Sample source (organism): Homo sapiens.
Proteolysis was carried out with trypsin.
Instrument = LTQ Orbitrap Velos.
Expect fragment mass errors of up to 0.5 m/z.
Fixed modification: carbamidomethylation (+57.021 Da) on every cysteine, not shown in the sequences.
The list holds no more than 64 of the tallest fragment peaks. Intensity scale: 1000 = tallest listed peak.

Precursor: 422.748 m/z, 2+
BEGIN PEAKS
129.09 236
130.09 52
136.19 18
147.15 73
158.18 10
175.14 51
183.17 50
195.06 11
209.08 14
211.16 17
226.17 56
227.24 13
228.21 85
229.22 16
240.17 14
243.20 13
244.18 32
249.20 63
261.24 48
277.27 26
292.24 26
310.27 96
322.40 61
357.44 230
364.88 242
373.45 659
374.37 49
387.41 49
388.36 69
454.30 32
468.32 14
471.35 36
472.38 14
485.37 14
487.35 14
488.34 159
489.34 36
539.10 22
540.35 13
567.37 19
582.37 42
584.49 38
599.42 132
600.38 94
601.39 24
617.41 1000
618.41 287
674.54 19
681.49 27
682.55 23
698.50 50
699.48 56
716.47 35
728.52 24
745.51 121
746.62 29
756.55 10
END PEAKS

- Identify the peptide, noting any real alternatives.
  VKENLNK, 0.99

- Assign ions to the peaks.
  * 147.15 = y1
* 261.24 = y2
* 488.34 = y4
* 617.41 = y5
* 745.51 = y6
* 373.45 = y6(2+)
* 228.21 = b2
* 357.44 = b3
* 584.49 = b5
* 698.50 = b6
* 129.09 = y1-H2O
* 244.18 = y2-NH3
* 599.42 = y5-H2O
* 728.52 = y6-NH3
* 454.30 = b4-NH3
* 681.49 = b6-NH3
* 489.34 = y4 13C
* 618.41 = y5 13C
* 746.62 = y6 13C

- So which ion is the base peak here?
  m/z 617.41 is identified as y5, representing the last 5 residues (ENLNK), charge 1+.